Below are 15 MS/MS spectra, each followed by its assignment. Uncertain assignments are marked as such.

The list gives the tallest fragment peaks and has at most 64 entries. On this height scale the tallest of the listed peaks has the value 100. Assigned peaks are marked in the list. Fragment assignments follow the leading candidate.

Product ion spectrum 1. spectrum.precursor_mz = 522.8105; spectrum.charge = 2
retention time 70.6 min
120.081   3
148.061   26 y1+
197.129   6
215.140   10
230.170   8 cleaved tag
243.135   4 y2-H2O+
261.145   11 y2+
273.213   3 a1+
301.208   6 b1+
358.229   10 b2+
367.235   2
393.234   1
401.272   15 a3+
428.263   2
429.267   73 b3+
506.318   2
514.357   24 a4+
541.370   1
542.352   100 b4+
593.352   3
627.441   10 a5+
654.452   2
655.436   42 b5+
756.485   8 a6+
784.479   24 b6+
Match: [+229.1629]-AGAIIEIE
Confidence: 99%
Modifications: a TMT 6/10/11-plex tag on the N-terminus | Formula: C44[13C]4H82N9[15N]O15 | Theoretical neutral mass: 1043.6066 Da | Precursor mass error: -0.1 ppm | Share of listed intensity explained: 92% | Cleavages seen: 7 of 7 | Measured neutral mass: 1043.606 Da

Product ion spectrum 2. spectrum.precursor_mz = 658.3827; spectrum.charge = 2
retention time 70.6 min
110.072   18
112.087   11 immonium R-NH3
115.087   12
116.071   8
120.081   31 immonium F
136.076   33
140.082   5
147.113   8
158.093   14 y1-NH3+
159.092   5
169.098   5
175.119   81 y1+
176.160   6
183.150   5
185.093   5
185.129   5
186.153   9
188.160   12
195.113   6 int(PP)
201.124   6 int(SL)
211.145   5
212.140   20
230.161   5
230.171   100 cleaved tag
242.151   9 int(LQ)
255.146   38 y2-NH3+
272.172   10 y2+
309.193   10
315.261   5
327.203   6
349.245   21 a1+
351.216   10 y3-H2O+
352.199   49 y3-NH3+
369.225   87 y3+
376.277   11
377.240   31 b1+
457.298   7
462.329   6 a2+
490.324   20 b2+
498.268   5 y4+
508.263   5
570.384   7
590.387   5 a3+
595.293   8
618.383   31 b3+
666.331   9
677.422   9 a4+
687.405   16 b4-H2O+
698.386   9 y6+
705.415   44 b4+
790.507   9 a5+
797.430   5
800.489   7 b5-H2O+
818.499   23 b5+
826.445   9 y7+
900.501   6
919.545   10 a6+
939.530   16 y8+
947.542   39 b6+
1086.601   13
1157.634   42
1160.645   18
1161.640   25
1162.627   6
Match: [+229.1629]-FLQSLEPPR
Confidence: 99%
Modifications: a TMT 6/10/11-plex tag on the N-terminus | Formula: C58[13C]4H99N14[15N]O16 | Theoretical neutral mass: 1314.7499 Da | Precursor mass error: +0.7 ppm | Share of listed intensity explained: 69% | Cleavages seen: 8 of 8 | Measured neutral mass: 1314.751 Da

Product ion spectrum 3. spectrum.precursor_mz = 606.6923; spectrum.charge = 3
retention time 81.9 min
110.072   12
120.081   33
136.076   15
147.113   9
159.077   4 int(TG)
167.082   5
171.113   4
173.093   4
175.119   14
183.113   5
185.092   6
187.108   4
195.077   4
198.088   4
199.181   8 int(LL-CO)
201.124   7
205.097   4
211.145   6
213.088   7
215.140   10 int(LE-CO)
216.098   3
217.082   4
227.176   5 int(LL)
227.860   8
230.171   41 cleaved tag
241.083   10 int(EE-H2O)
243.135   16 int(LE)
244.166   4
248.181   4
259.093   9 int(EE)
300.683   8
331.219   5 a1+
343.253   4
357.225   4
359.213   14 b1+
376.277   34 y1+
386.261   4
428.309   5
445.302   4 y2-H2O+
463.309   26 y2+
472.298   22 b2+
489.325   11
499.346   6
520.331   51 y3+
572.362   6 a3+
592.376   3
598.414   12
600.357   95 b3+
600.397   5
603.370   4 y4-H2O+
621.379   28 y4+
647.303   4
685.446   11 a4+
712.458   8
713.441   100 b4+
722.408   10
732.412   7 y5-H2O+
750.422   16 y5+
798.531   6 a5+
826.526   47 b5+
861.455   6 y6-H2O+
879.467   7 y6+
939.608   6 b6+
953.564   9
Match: [+229.1629]-ELQLLLEETGSK[+229.1629]
Confidence: 99%
Modifications: a TMT 6/10/11-plex tag on the N-terminus and a TMT 6/10/11-plex tag on K12 | Formula: C75[13C]8H142N16[15N]2O26 | Theoretical neutral mass: 1817.0552 Da | Precursor mass error: -0.1 ppm | Share of listed intensity explained: 70% | Cleavages seen: 11 of 11 | Measured neutral mass: 1817.055 Da

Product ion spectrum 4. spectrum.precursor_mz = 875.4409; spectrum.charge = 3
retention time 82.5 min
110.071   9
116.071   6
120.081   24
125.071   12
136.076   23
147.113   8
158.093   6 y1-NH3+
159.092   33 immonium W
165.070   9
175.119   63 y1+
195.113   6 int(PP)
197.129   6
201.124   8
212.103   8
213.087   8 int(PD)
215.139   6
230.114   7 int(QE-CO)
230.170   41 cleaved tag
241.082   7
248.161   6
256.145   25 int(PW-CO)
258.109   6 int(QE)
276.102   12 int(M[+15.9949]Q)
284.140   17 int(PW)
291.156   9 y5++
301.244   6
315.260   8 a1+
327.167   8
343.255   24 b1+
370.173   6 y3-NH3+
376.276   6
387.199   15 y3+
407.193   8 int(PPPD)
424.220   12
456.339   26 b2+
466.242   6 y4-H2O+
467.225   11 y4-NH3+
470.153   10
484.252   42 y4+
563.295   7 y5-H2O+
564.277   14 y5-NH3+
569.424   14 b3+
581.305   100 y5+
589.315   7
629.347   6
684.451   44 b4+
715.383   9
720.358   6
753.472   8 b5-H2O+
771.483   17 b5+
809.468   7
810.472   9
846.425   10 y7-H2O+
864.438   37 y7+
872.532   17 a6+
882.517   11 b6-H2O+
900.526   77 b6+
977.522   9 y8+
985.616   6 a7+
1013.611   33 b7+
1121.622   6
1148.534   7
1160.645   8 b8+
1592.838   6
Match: [+229.1629]-IIIDSEIM[+15.9949]QEDDLPWPPPDR
Confidence: 99%
Modifications: a TMT 6/10/11-plex tag on the N-terminus and oxidation on M8 | Formula: C114[13C]4H183N26[15N]O38S | Theoretical neutral mass: 2623.3043 Da | Precursor mass error: -1.3 ppm | Share of listed intensity explained: 77% | Cleavages seen: 14 of 19 | Measured neutral mass: 2623.301 Da

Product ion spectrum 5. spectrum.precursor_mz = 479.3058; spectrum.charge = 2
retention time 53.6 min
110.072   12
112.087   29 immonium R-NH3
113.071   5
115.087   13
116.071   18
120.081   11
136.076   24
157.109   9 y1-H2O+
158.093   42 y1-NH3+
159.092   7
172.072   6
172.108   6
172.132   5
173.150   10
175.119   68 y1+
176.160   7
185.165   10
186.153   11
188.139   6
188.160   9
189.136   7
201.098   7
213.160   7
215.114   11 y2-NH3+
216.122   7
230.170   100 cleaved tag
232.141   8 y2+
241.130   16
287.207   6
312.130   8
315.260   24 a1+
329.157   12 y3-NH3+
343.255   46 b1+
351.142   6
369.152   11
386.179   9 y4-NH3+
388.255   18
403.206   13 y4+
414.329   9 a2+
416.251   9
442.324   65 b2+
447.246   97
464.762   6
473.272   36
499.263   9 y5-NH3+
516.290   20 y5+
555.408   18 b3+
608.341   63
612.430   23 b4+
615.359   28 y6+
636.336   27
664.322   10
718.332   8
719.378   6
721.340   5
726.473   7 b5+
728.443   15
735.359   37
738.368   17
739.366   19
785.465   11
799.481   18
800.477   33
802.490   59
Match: [+229.1629]-LVIGNGR
Confidence: 99%
Modifications: a TMT 6/10/11-plex tag on the N-terminus | Formula: C39[13C]4H77N12[15N]O11 | Theoretical neutral mass: 956.5970 Da | Precursor mass error: +0.0 ppm | Share of listed intensity explained: 43% | Cleavages seen: 6 of 6 | Measured neutral mass: 956.597 Da

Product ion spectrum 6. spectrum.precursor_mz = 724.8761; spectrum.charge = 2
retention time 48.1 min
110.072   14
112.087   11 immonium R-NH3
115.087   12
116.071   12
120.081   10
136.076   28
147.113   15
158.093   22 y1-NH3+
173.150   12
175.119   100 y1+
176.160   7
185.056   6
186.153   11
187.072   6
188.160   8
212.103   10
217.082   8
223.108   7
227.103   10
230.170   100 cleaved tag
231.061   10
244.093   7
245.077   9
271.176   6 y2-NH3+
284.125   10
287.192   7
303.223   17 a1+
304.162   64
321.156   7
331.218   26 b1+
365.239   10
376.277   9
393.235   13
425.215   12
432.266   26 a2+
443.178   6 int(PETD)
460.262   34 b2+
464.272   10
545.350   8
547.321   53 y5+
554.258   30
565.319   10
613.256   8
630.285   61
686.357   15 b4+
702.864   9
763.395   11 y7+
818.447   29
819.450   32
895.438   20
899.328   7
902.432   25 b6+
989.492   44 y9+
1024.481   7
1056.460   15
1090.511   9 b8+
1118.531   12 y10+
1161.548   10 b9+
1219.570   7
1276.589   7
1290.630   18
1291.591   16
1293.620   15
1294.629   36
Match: [+229.1629]-TEPETDTSAIR
Confidence: 99%
Modifications: a TMT 6/10/11-plex tag on the N-terminus | Formula: C57[13C]4H102N15[15N]O24 | Theoretical neutral mass: 1447.7357 Da | Precursor mass error: +1.3 ppm | Share of listed intensity explained: 44% | Cleavages seen: 7 of 10 | Measured neutral mass: 1447.738 Da

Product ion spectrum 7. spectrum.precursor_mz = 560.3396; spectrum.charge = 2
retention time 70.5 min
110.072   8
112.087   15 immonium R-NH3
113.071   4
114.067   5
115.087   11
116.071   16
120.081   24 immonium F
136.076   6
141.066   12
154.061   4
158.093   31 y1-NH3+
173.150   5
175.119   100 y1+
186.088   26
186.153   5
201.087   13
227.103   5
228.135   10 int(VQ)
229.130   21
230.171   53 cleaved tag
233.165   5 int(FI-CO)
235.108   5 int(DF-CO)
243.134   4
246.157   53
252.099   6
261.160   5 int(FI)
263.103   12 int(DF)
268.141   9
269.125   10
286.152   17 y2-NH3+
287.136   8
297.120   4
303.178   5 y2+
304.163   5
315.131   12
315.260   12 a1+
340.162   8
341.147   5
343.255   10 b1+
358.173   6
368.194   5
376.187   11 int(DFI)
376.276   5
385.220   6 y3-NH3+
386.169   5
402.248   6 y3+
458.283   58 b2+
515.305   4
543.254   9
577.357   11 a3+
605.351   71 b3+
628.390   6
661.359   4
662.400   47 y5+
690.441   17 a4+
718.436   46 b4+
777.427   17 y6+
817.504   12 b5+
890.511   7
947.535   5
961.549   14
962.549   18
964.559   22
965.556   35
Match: [+229.1629]-IDFIVQR
Confidence: 99%
Modifications: a TMT 6/10/11-plex tag on the N-terminus | Formula: C49[13C]4H87N12[15N]O13 | Theoretical neutral mass: 1118.6651 Da | Precursor mass error: -0.4 ppm | Share of listed intensity explained: 60% | Cleavages seen: 6 of 6 | Measured neutral mass: 1118.665 Da

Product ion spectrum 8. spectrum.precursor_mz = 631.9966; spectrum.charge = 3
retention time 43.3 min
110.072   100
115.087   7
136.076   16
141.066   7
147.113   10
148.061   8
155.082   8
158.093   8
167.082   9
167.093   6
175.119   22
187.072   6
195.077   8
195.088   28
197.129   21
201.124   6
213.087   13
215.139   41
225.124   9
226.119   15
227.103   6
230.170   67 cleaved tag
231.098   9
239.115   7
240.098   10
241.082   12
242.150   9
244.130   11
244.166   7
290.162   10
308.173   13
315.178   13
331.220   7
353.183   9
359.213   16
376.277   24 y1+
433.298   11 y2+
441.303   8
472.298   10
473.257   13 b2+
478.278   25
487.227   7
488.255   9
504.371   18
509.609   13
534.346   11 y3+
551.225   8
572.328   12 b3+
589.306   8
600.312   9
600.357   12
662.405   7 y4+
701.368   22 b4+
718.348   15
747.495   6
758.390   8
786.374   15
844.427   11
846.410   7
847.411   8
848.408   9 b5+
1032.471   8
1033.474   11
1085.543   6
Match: [+229.1629]-NEVEM[+15.9949]QQQQTGK[+229.1629]
Confidence: 90%
Modifications: a TMT 6/10/11-plex tag on the N-terminus, oxidation on M5 and a TMT 6/10/11-plex tag on K12 | Formula: C72[13C]8H134N20[15N]2O28S | Theoretical neutral mass: 1892.9668 Da | Precursor mass error: +0.6 ppm | Share of listed intensity explained: 20% | Cleavages seen: 8 of 11 | Measured neutral mass: 1892.968 Da

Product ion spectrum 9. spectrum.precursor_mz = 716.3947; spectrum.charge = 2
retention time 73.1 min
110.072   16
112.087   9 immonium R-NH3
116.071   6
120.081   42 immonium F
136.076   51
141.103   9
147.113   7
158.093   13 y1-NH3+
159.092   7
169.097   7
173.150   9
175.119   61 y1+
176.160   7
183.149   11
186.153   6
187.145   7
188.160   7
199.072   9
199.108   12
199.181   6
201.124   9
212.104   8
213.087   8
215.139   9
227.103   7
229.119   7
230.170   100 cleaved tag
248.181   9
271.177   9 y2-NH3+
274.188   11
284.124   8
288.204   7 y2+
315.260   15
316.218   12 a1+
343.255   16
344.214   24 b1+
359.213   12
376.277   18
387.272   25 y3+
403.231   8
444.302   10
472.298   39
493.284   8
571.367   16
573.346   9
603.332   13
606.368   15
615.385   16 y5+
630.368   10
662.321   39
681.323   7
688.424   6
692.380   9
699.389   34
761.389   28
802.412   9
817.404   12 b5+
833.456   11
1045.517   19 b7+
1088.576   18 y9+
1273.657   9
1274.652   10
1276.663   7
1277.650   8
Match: [+229.1629]-NPNFDLDVLR
Confidence: 99%
Modifications: a TMT 6/10/11-plex tag on the N-terminus | Formula: C61[13C]4H103N16[15N]O19 | Theoretical neutral mass: 1430.7721 Da | Precursor mass error: +1.9 ppm | Share of listed intensity explained: 37% | Cleavages seen: 5 of 9 | Measured neutral mass: 1430.775 Da

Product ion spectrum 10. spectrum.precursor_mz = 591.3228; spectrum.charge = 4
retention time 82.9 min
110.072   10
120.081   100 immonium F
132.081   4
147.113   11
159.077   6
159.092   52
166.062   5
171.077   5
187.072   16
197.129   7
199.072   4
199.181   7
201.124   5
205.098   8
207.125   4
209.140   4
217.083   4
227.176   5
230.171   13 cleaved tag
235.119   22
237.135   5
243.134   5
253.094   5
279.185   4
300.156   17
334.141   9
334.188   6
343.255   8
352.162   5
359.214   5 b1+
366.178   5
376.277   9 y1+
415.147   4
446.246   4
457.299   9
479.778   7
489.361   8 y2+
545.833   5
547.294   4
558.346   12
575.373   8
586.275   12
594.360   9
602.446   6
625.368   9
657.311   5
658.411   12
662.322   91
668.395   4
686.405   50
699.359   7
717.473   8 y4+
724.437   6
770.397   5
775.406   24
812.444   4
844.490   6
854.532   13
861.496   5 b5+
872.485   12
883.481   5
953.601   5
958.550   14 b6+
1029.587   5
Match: [+229.1629]-ELFIEPEVADADSIDLK[+229.1629]
Confidence: 90%
Modifications: a TMT 6/10/11-plex tag on the N-terminus and a TMT 6/10/11-plex tag on K17 | Formula: C101[13C]8H174N20[15N]2O35 | Theoretical neutral mass: 2361.2721 Da | Precursor mass error: -4.2 ppm | Share of listed intensity explained: 21% | Cleavages seen: 6 of 16 | Measured neutral mass: 2361.262 Da

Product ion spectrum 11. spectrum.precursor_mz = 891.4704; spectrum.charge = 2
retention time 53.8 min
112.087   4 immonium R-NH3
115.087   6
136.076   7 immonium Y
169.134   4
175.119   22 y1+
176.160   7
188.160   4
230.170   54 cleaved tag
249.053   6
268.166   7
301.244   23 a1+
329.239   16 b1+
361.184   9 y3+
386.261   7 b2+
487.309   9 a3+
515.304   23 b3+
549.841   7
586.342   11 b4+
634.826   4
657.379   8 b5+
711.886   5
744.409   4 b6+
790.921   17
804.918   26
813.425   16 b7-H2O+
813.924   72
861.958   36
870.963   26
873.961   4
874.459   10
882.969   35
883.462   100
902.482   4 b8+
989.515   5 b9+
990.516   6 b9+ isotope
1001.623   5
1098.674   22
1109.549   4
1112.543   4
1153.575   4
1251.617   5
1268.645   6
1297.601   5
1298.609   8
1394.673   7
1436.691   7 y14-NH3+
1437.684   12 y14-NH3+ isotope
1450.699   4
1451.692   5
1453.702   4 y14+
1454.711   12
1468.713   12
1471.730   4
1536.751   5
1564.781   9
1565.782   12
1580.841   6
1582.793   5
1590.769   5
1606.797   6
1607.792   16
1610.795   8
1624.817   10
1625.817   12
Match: [+229.1629]-VGEAASSASYLRGER
Confidence: 99%
Modifications: a TMT 6/10/11-plex tag on the N-terminus | Formula: C72[13C]4H125N22[15N]O26 | Theoretical neutral mass: 1780.9271 Da | Precursor mass error: -0.5 ppm | Share of listed intensity explained: 30% | Cleavages seen: 10 of 14 | Measured neutral mass: 1780.926 Da

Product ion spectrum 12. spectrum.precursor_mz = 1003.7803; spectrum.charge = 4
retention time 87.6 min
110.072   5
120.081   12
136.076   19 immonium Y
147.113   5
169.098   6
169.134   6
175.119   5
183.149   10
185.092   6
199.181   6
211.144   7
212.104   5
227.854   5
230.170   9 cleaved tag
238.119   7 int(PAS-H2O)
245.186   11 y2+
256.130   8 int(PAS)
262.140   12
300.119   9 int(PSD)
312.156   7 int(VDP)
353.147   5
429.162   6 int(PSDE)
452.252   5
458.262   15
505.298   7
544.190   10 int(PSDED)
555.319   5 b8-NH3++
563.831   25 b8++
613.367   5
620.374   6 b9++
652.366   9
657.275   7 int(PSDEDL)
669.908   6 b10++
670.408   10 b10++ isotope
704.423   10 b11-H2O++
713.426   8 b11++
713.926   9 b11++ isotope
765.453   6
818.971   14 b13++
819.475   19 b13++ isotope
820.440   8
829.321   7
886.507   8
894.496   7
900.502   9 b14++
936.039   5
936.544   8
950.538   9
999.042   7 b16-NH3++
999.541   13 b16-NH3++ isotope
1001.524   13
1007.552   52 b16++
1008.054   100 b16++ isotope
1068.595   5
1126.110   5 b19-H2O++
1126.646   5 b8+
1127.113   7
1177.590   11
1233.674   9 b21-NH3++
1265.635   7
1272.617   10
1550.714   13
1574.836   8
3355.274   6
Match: [+229.1629]-RRELAGVDLVSPNYVDPASITLPSDEDLGDTEIII
Confidence: 60%
Measured neutral mass: 4011.092 Da

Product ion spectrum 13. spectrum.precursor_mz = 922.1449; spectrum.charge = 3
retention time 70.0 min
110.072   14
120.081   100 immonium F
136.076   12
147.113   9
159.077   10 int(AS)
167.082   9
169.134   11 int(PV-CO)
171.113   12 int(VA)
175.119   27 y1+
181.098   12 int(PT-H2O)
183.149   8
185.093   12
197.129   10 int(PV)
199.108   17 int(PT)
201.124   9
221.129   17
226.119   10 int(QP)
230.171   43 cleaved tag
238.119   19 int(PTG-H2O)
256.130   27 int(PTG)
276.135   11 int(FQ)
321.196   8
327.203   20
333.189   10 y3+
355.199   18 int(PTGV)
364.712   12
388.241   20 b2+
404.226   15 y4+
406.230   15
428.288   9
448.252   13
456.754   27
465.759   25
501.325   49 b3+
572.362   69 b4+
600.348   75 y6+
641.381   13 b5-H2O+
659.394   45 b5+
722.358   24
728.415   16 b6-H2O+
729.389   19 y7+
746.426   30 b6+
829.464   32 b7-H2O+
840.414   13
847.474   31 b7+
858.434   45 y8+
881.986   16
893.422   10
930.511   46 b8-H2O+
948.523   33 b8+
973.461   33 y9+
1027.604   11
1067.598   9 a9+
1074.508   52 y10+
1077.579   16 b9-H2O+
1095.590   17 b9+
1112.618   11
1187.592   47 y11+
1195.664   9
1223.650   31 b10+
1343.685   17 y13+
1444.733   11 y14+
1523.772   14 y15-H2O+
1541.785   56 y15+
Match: [+229.1629]-SALASSTTFQPTGVLTDEEPVAGTR
Confidence: 99%
Modifications: a TMT 6/10/11-plex tag on the N-terminus | Formula: C116[13C]4H195N30[15N]O43 | Theoretical neutral mass: 2763.4130 Da | Precursor mass error: -0.0 ppm | Share of listed intensity explained: 79% | Cleavages seen: 20 of 24 | Measured neutral mass: 2763.413 Da

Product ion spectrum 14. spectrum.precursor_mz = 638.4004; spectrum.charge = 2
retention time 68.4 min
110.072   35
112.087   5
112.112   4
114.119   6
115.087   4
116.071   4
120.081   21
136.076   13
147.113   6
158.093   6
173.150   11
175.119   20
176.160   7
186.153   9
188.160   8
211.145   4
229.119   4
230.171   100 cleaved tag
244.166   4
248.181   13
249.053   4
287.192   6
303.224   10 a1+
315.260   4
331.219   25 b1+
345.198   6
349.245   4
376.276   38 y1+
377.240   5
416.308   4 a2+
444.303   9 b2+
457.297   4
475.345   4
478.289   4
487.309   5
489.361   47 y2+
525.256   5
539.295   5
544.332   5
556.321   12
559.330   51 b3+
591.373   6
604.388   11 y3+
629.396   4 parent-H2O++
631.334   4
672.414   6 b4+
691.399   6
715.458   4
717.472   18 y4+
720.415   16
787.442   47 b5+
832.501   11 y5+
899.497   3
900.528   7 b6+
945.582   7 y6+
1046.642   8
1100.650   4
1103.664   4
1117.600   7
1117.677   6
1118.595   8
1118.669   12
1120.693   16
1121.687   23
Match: [+229.1629]-TLDLDLK[+229.1629]
Confidence: 99%
Modifications: a TMT 6/10/11-plex tag on the N-terminus and a TMT 6/10/11-plex tag on K7 | Formula: C52[13C]8H104N10[15N]2O17 | Theoretical neutral mass: 1274.7851 Da | Precursor mass error: +0.9 ppm | Share of listed intensity explained: 51% | Cleavages seen: 6 of 6 | Measured neutral mass: 1274.786 Da

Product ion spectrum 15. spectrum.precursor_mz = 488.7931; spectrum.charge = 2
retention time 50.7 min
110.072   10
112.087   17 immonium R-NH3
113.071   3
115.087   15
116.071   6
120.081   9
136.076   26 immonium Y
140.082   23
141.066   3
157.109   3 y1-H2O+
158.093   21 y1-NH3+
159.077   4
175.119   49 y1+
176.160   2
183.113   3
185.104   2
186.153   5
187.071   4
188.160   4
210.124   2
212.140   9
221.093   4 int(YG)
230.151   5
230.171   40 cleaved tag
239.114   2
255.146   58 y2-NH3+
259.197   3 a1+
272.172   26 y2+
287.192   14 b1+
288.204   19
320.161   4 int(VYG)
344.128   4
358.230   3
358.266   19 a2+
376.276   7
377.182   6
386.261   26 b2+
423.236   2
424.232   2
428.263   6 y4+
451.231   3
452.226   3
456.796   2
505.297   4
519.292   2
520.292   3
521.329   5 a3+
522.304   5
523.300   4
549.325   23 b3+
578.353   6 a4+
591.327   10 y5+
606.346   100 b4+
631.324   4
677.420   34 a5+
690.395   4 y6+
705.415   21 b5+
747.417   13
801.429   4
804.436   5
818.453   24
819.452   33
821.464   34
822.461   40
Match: [+229.1629]-GVYGVPR
Confidence: 99%
Modifications: a TMT 6/10/11-plex tag on the N-terminus | Formula: C42[13C]4H74N11[15N]O11 | Theoretical neutral mass: 975.5705 Da | Precursor mass error: +1.2 ppm | Share of listed intensity explained: 61% | Cleavages seen: 6 of 6 | Measured neutral mass: 975.572 Da

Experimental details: Biological source: Drosophila melanogaster. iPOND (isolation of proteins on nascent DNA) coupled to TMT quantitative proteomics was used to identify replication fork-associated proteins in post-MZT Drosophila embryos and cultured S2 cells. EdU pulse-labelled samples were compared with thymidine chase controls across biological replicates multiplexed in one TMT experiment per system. EdU pulse (about 10 min) or thymidine chase (30 min), formaldehyde fixation, click biotinylation, streptavidin capture; trypsin digestion, TMT10plex labelling, MudPIT LC-MS/MS on Exploris 480 (embryos) or Q Exactive HF (S2 cells), Proteome Discoverer search results. Recorded for this sample: extract: iPOND streptavidin pull-down of EdU-labelled nascent chromatin; multiplexed conditions: EdU pulse and thymidine chase replicates. Protease: trypsin. Peptide fragmentation: HCD.